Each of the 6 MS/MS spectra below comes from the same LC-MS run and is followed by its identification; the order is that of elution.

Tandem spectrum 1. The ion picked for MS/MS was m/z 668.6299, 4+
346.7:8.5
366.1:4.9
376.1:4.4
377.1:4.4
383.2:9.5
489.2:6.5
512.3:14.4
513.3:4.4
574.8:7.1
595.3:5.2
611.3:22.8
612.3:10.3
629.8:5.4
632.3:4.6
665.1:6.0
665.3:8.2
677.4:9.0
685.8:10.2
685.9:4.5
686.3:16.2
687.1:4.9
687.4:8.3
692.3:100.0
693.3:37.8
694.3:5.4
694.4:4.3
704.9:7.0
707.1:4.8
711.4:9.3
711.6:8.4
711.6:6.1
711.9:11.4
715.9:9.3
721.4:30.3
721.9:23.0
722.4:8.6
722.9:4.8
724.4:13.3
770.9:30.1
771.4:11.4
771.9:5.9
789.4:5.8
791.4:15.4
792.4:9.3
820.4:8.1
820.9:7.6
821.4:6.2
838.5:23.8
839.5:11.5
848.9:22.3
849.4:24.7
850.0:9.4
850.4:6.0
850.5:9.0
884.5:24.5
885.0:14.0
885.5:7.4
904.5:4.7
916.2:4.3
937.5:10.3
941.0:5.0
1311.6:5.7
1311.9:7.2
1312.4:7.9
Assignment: IAEVYHGRLAM[+15.9949]LAVVGALVPDYLGK
Chance of being right: 0.90
Other contenders: nothing close
Formula: C123H199N31O33S
Share of listed intensity explained: 43%
Cleavages seen: 9 of 24
Observed mass: 2670.490 Da
Peak annotations:
346.7:8.5 = y6²⁺
366.1:4.9 = unassigned
376.1:4.4 = unassigned
377.1:4.4 = unassigned
383.2:9.5 = unassigned
489.2:6.5 = unassigned
512.3:14.4 = unassigned
513.3:4.4 = unassigned
574.8:7.1 = unassigned
595.3:5.2 = y5
611.3:22.8 = unassigned
612.3:10.3 = unassigned
629.8:5.4 = unassigned
632.3:4.6 = unassigned
665.1:6.0 = unassigned
665.3:8.2 = unassigned
677.4:9.0 = b12-NH3²⁺ or b12-H2O²⁺
685.8:10.2 = unassigned
685.9:4.5 = unassigned
686.3:16.2 = b12²⁺
687.1:4.9 = unassigned
687.4:8.3 = unassigned
692.3:100.0 = y6
693.3:37.8 = y6+i
694.3:5.4 = unassigned
694.4:4.3 = unassigned
704.9:7.0 = unassigned
707.1:4.8 = unassigned
711.4:9.3 = unassigned
711.6:8.4 = unassigned
711.6:6.1 = unassigned
711.9:11.4 = unassigned
715.9:9.3 = unassigned
721.4:30.3 = b13²⁺
721.9:23.0 = unassigned
722.4:8.6 = unassigned
722.9:4.8 = unassigned
724.4:13.3 = unassigned
770.9:30.1 = b14²⁺
771.4:11.4 = unassigned
771.9:5.9 = unassigned
789.4:5.8 = unassigned
791.4:15.4 = y7
792.4:9.3 = y7+i
820.4:8.1 = b15²⁺
820.9:7.6 = unassigned
821.4:6.2 = unassigned
838.5:23.8 = unassigned
839.5:11.5 = unassigned
848.9:22.3 = unassigned
849.4:24.7 = b16²⁺
850.0:9.4 = unassigned
850.4:6.0 = unassigned
850.5:9.0 = unassigned
884.5:24.5 = b17²⁺
885.0:14.0 = unassigned
885.5:7.4 = unassigned
904.5:4.7 = y8
916.2:4.3 = unassigned
937.5:10.3 = unassigned
941.0:5.0 = b18²⁺
1311.6:5.7 = unassigned
1311.9:7.2 = unassigned
1312.4:7.9 = unassigned

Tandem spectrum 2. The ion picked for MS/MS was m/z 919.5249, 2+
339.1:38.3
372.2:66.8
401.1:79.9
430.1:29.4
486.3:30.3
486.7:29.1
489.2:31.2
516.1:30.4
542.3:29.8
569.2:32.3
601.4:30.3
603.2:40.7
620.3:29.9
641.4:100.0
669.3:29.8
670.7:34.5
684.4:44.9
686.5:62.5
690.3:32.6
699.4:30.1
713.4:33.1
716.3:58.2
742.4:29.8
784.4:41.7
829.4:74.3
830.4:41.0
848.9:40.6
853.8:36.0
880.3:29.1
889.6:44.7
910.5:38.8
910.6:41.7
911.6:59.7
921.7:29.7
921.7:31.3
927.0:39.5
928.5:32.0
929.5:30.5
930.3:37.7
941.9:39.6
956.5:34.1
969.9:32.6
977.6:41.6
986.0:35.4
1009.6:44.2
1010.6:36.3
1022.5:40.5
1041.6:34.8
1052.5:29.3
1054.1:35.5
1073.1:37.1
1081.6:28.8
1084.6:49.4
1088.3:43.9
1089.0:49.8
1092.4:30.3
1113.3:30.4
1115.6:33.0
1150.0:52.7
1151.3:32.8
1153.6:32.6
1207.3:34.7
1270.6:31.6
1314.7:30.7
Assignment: SQNASDILVIVGGVIPQK
Chance of being right: 0.90
Other contenders: nothing close
Formula: C81H140N22O26
Share of listed intensity explained: 24%
Cleavages seen: 8 of 17
Observed mass: 1837.035 Da
Peak annotations:
339.1:38.3 = unassigned
372.2:66.8 = y3
401.1:79.9 = b4
430.1:29.4 = unassigned
486.3:30.3 = unassigned
486.7:29.1 = unassigned
489.2:31.2 = unassigned
516.1:30.4 = unassigned
542.3:29.8 = unassigned
569.2:32.3 = unassigned
601.4:30.3 = unassigned
603.2:40.7 = b6
620.3:29.9 = unassigned
641.4:100.0 = y6
669.3:29.8 = unassigned
670.7:34.5 = unassigned
684.4:44.9 = unassigned
686.5:62.5 = unassigned
690.3:32.6 = unassigned
699.4:30.1 = unassigned
713.4:33.1 = unassigned
716.3:58.2 = b7
742.4:29.8 = unassigned
784.4:41.7 = unassigned
829.4:74.3 = b8
830.4:41.0 = b8+i
848.9:40.6 = unassigned
853.8:36.0 = unassigned
880.3:29.1 = unassigned
889.6:44.7 = unassigned
910.5:38.8 = unassigned
910.6:41.7 = unassigned
911.6:59.7 = unassigned
921.7:29.7 = unassigned
921.7:31.3 = unassigned
927.0:39.5 = unassigned
928.5:32.0 = b9
929.5:30.5 = unassigned
930.3:37.7 = unassigned
941.9:39.6 = unassigned
956.5:34.1 = unassigned
969.9:32.6 = unassigned
977.6:41.6 = unassigned
986.0:35.4 = unassigned
1009.6:44.2 = y10
1010.6:36.3 = y10+i
1022.5:40.5 = unassigned
1041.6:34.8 = b10
1052.5:29.3 = unassigned
1054.1:35.5 = unassigned
1073.1:37.1 = unassigned
1081.6:28.8 = unassigned
1084.6:49.4 = unassigned
1088.3:43.9 = unassigned
1089.0:49.8 = unassigned
1092.4:30.3 = unassigned
1113.3:30.4 = unassigned
1115.6:33.0 = unassigned
1150.0:52.7 = unassigned
1151.3:32.8 = unassigned
1153.6:32.6 = unassigned
1207.3:34.7 = unassigned
1270.6:31.6 = unassigned
1314.7:30.7 = unassigned

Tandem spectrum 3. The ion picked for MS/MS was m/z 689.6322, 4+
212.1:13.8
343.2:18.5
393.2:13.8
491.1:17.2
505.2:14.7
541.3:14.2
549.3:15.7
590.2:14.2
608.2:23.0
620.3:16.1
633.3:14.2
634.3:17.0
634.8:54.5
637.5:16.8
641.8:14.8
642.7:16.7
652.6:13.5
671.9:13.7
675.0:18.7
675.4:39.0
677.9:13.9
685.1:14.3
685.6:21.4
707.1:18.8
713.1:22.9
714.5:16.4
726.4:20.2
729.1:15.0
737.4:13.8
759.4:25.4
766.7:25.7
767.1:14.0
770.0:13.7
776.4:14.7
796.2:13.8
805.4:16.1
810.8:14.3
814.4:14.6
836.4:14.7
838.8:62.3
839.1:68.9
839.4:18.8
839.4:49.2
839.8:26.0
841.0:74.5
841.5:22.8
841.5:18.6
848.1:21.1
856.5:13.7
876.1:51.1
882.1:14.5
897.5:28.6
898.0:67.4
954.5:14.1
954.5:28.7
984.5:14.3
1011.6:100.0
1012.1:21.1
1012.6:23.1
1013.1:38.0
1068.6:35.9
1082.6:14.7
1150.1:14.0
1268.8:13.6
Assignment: LQTDYLDILYLHWPARPIPVFGK
Chance of being right: 0.99
Other contenders: nothing close
Formula: C134H199N31O32
Share of listed intensity explained: 37%
Cleavages seen: 13 of 22
Observed mass: 2754.500 Da
Peak annotations:
212.1:13.8 = unassigned
343.2:18.5 = b3
393.2:13.8 = unassigned
491.1:17.2 = unassigned
505.2:14.7 = unassigned
541.3:14.2 = y10²⁺
549.3:15.7 = unassigned
590.2:14.2 = unassigned
608.2:23.0 = unassigned
620.3:16.1 = unassigned
633.3:14.2 = unassigned
634.3:17.0 = unassigned
634.8:54.5 = y11²⁺
637.5:16.8 = unassigned
641.8:14.8 = unassigned
642.7:16.7 = unassigned
652.6:13.5 = unassigned
671.9:13.7 = unassigned
675.0:18.7 = y17³⁺
675.4:39.0 = unassigned
677.9:13.9 = unassigned
685.1:14.3 = unassigned
685.6:21.4 = unassigned
707.1:18.8 = unassigned
713.1:22.9 = unassigned
714.5:16.4 = unassigned
726.4:20.2 = unassigned
729.1:15.0 = unassigned
737.4:13.8 = b18³⁺
759.4:25.4 = y13²⁺
766.7:25.7 = unassigned
767.1:14.0 = y19³⁺
770.0:13.7 = unassigned
776.4:14.7 = unassigned
796.2:13.8 = unassigned
805.4:16.1 = y20³⁺
810.8:14.3 = unassigned
814.4:14.6 = unassigned
836.4:14.7 = unassigned
838.8:62.3 = unassigned
839.1:68.9 = y21³⁺
839.4:18.8 = unassigned
839.4:49.2 = unassigned
839.8:26.0 = unassigned
841.0:74.5 = y14²⁺
841.5:22.8 = unassigned
841.5:18.6 = unassigned
848.1:21.1 = unassigned
856.5:13.7 = unassigned
876.1:51.1 = unassigned
882.1:14.5 = unassigned
897.5:28.6 = unassigned
898.0:67.4 = y15²⁺
954.5:14.1 = unassigned
954.5:28.7 = y16²⁺
984.5:14.3 = y9
1011.6:100.0 = y17²⁺
1012.1:21.1 = unassigned
1012.6:23.1 = unassigned
1013.1:38.0 = unassigned
1068.6:35.9 = y18²⁺
1082.6:14.7 = unassigned
1150.1:14.0 = y19²⁺
1268.8:13.6 = unassigned

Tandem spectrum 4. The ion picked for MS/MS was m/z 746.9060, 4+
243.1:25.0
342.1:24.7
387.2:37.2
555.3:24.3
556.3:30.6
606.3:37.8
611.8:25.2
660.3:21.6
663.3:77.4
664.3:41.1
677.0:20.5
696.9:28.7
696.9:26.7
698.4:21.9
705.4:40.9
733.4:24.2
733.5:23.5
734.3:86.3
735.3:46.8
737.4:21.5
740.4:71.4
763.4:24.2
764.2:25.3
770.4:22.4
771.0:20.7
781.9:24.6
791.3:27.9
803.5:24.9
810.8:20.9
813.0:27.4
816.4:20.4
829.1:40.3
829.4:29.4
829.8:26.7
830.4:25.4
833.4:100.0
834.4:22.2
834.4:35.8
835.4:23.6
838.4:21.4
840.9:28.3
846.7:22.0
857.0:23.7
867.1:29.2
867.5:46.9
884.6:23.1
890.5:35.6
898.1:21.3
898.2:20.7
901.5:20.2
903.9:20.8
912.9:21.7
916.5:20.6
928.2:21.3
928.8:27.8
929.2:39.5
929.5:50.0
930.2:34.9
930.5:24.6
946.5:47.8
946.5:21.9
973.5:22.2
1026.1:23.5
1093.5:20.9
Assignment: SLWLTDIAHHHLAIAVLFIVAGHMYR
Chance of being right: 0.90
Other contenders: nothing close
Formula: C141H214N38O32S
Share of listed intensity explained: 35%
Cleavages seen: 11 of 25
Observed mass: 2983.595 Da
Peak annotations:
243.1:25.0 = unassigned
342.1:24.7 = unassigned
387.2:37.2 = b3
555.3:24.3 = unassigned
556.3:30.6 = unassigned
606.3:37.8 = y4
611.8:25.2 = unassigned
660.3:21.6 = unassigned
663.3:77.4 = y5
664.3:41.1 = y5+i
677.0:20.5 = unassigned
696.9:28.7 = unassigned
696.9:26.7 = unassigned
698.4:21.9 = b6-H2O
705.4:40.9 = unassigned
733.4:24.2 = unassigned
733.5:23.5 = unassigned
734.3:86.3 = y6
735.3:46.8 = y6+i
737.4:21.5 = unassigned
740.4:71.4 = unassigned
763.4:24.2 = unassigned
764.2:25.3 = unassigned
770.4:22.4 = unassigned
771.0:20.7 = unassigned
781.9:24.6 = unassigned
791.3:27.9 = unassigned
803.5:24.9 = unassigned
810.8:20.9 = unassigned
813.0:27.4 = unassigned
816.4:20.4 = unassigned
829.1:40.3 = unassigned
829.4:29.4 = b7
829.8:26.7 = unassigned
830.4:25.4 = unassigned
833.4:100.0 = y7
834.4:22.2 = y7+i
834.4:35.8 = unassigned
835.4:23.6 = unassigned
838.4:21.4 = unassigned
840.9:28.3 = b15²⁺
846.7:22.0 = unassigned
857.0:23.7 = unassigned
867.1:29.2 = y23³⁺
867.5:46.9 = unassigned
884.6:23.1 = unassigned
890.5:35.6 = b16²⁺
898.1:21.3 = unassigned
898.2:20.7 = unassigned
901.5:20.2 = unassigned
903.9:20.8 = unassigned
912.9:21.7 = unassigned
916.5:20.6 = unassigned
928.2:21.3 = unassigned
928.8:27.8 = unassigned
929.2:39.5 = y24³⁺
929.5:50.0 = unassigned
930.2:34.9 = unassigned
930.5:24.6 = unassigned
946.5:47.8 = y8
946.5:21.9 = unassigned
973.5:22.2 = unassigned
1026.1:23.5 = unassigned
1093.5:20.9 = y9

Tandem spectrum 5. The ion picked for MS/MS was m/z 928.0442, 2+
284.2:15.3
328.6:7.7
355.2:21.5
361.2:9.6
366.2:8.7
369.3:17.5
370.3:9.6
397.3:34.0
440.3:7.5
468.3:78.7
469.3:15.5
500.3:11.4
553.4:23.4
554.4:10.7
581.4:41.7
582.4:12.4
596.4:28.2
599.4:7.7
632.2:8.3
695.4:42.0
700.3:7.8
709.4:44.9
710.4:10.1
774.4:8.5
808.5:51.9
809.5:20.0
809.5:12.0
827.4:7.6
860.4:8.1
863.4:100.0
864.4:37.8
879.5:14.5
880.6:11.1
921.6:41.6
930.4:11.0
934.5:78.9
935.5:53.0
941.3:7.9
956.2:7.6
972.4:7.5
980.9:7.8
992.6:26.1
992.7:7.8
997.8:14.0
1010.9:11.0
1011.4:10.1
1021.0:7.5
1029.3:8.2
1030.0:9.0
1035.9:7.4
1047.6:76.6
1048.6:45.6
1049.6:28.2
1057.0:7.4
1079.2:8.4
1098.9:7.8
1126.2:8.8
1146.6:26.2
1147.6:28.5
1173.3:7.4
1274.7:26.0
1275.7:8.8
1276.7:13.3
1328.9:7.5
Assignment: LGLIALQVIAPLEYWR
Chance of being right: 0.99
Other contenders: nothing close
Formula: C90H143N21O21
Share of listed intensity explained: 66%
Cleavages seen: 9 of 15
Observed mass: 1854.074 Da
Peak annotations:
284.2:15.3 = b3
328.6:7.7 = unassigned
355.2:21.5 = unassigned
361.2:9.6 = y2
366.2:8.7 = unassigned
369.3:17.5 = a4
370.3:9.6 = unassigned
397.3:34.0 = b4
440.3:7.5 = a5
468.3:78.7 = b5
469.3:15.5 = b5+i
500.3:11.4 = unassigned
553.4:23.4 = a6
554.4:10.7 = unassigned
581.4:41.7 = b6
582.4:12.4 = b6+i
596.4:28.2 = unassigned
599.4:7.7 = unassigned
632.2:8.3 = unassigned
695.4:42.0 = unassigned
700.3:7.8 = unassigned
709.4:44.9 = b7
710.4:10.1 = b7+i
774.4:8.5 = unassigned
808.5:51.9 = b8
809.5:20.0 = b8+i
809.5:12.0 = unassigned
827.4:7.6 = unassigned
860.4:8.1 = unassigned
863.4:100.0 = y6
864.4:37.8 = y6+i
879.5:14.5 = unassigned
880.6:11.1 = unassigned
921.6:41.6 = b9
930.4:11.0 = unassigned
934.5:78.9 = y7
935.5:53.0 = y7+i
941.3:7.9 = unassigned
956.2:7.6 = unassigned
972.4:7.5 = unassigned
980.9:7.8 = unassigned
992.6:26.1 = b10
992.7:7.8 = unassigned
997.8:14.0 = unassigned
1010.9:11.0 = unassigned
1011.4:10.1 = unassigned
1021.0:7.5 = unassigned
1029.3:8.2 = unassigned
1030.0:9.0 = unassigned
1035.9:7.4 = unassigned
1047.6:76.6 = y8
1048.6:45.6 = y8+i
1049.6:28.2 = unassigned
1057.0:7.4 = unassigned
1079.2:8.4 = unassigned
1098.9:7.8 = unassigned
1126.2:8.8 = unassigned
1146.6:26.2 = y9
1147.6:28.5 = unassigned
1173.3:7.4 = unassigned
1274.7:26.0 = y10
1275.7:8.8 = y10+i
1276.7:13.3 = unassigned
1328.9:7.5 = unassigned

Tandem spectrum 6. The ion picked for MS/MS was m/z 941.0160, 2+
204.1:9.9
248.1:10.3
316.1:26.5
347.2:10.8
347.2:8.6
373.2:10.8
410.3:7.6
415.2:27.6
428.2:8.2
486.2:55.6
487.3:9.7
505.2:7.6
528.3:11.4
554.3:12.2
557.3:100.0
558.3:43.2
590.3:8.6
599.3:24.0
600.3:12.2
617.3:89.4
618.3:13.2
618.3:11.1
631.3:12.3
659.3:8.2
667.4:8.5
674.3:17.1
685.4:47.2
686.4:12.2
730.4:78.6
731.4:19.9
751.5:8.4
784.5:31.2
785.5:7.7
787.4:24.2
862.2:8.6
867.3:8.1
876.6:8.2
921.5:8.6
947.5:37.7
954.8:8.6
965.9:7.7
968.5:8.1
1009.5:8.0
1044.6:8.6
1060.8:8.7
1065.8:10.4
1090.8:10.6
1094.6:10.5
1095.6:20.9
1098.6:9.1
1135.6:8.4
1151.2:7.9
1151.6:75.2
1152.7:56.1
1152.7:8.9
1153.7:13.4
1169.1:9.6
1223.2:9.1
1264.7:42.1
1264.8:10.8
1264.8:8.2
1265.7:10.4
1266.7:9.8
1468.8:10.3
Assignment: LAMVAMLGFYVQPLVTK
Chance of being right: 0.99
Other contenders: nothing close
Formula: C89H145N19O21S2
Share of listed intensity explained: 70%
Cleavages seen: 12 of 16
Observed mass: 1880.017 Da
Peak annotations:
204.1:9.9 = unassigned
248.1:10.3 = y2
316.1:26.5 = b3
347.2:10.8 = y3
347.2:8.6 = unassigned
373.2:10.8 = unassigned
410.3:7.6 = unassigned
415.2:27.6 = b4
428.2:8.2 = unassigned
486.2:55.6 = b5
487.3:9.7 = b5+i
505.2:7.6 = unassigned
528.3:11.4 = unassigned
554.3:12.2 = unassigned
557.3:100.0 = y5
558.3:43.2 = y5+i
590.3:8.6 = unassigned
599.3:24.0 = b6-H2O
600.3:12.2 = b6-H2O+i
617.3:89.4 = b6
618.3:13.2 = b6+i
618.3:11.1 = unassigned
631.3:12.3 = unassigned
659.3:8.2 = unassigned
667.4:8.5 = y6-H2O
674.3:17.1 = unassigned
685.4:47.2 = y6
686.4:12.2 = y6+i
730.4:78.6 = b7
731.4:19.9 = b7+i
751.5:8.4 = unassigned
784.5:31.2 = y7
785.5:7.7 = y7+i
787.4:24.2 = b8
862.2:8.6 = unassigned
867.3:8.1 = unassigned
876.6:8.2 = unassigned
921.5:8.6 = unassigned
947.5:37.7 = y8
954.8:8.6 = unassigned
965.9:7.7 = unassigned
968.5:8.1 = unassigned
1009.5:8.0 = unassigned
1044.6:8.6 = unassigned
1060.8:8.7 = unassigned
1065.8:10.4 = unassigned
1090.8:10.6 = unassigned
1094.6:10.5 = y9
1095.6:20.9 = unassigned
1098.6:9.1 = unassigned
1135.6:8.4 = unassigned
1151.2:7.9 = unassigned
1151.6:75.2 = y10
1152.7:56.1 = y10+i
1152.7:8.9 = unassigned
1153.7:13.4 = unassigned
1169.1:9.6 = unassigned
1223.2:9.1 = unassigned
1264.7:42.1 = y11
1264.8:10.8 = unassigned
1264.8:8.2 = unassigned
1265.7:10.4 = unassigned
1266.7:9.8 = unassigned
1468.8:10.3 = unassigned

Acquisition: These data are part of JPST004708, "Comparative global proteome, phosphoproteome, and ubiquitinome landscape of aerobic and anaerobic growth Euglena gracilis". In terms of species, the sample is from Euglena gracilis. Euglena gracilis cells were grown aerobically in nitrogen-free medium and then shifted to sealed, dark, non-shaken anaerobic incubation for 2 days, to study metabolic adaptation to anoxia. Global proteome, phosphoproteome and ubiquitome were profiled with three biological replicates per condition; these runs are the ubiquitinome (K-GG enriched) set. Sample details: strain: NIES-48; material: cells; treatment: aerobic; medium: nitrogen-free modified Cramer-Myers medium pH 3.5; extract: K-epsilon-GG ubiquitin remnant peptide enrichment; method: timsTOF HT, 60 min gradient, DDA. The protease here was trypsin. MS2 resolution: low (0.5 m/z tolerance).